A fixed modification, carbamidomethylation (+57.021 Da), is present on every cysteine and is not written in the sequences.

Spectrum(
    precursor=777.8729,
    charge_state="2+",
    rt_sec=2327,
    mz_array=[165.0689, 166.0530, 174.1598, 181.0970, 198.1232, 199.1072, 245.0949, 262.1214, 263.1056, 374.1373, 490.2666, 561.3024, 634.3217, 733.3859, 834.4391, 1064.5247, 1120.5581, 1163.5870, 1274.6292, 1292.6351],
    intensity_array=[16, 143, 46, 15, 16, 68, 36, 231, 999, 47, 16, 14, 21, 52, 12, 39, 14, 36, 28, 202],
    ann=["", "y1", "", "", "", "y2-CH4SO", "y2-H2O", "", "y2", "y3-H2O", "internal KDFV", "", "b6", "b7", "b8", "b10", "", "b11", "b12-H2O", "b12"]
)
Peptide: TAAKDFVTTEVEPM[Oxidation] (90%); TAAKDFVTTEVEP[Oxidation]M (5%)
These differ only in where the modification sits.
Share of listed intensity explained: 83% | Bond coverage: 7 of 13 | Neutral mass: 1553.731 Da | Cleavage: one end was not made by the enzyme | Order not fixed by the main ion series: T1-F6, T9-E10

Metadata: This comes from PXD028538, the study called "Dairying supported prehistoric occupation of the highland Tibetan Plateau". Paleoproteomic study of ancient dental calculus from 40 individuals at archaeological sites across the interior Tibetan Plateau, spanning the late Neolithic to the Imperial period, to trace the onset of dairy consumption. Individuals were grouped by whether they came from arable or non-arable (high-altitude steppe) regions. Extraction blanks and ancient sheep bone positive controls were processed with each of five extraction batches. Recorded for this sample: extract: SP3 protein extraction, tryptic peptides. The digesting enzyme was trypsin. Spectrometer: Q Exactive.